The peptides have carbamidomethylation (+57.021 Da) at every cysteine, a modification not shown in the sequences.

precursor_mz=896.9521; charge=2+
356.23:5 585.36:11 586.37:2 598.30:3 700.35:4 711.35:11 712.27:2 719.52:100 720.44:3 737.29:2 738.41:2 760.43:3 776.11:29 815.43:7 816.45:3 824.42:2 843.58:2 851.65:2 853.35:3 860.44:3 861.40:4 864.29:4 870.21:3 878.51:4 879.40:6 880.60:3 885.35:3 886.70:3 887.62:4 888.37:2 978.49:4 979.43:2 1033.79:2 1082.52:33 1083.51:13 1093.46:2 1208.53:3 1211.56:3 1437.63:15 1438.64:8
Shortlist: {"IEIPEEPAVDDPDVVR": "very high"}
PTMs: none
Error: +0.3 ppm
Share of listed intensity explained: 81%
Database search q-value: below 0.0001
Precursor neutral mass: 1791.890 Da
Residues the ladder does not order: I1-E2, P4-E5, P7-A8, P12-R16
Assigned peaks:
585.36 → y5
586.37 → y5 iso1
700.35 → y6
711.35 → b6
712.27 → b6 iso1
719.52 → y13^2
776.11 → y14^2
815.43 → y7
816.45 → y7 iso1
861.40 → b8-H2O
879.40 → b8
978.49 → b9
979.43 → b9 iso1
1082.52 → y10
1083.51 → y10 iso1
1093.46 → b10
1208.53 → b11
1211.56 → y11
1437.63 → y13
1438.64 → y13 iso1

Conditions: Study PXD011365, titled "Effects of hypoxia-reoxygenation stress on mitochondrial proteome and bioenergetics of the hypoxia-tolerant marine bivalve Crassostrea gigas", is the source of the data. Taxon: Magallana gigas. Sample conditions: material: gill mitochondria; extract: phosphoprotein-enriched mitochondrial proteins. Digestion was done with trypsin. Low-resolution MS/MS; allow 0.5 m/z on fragment masses.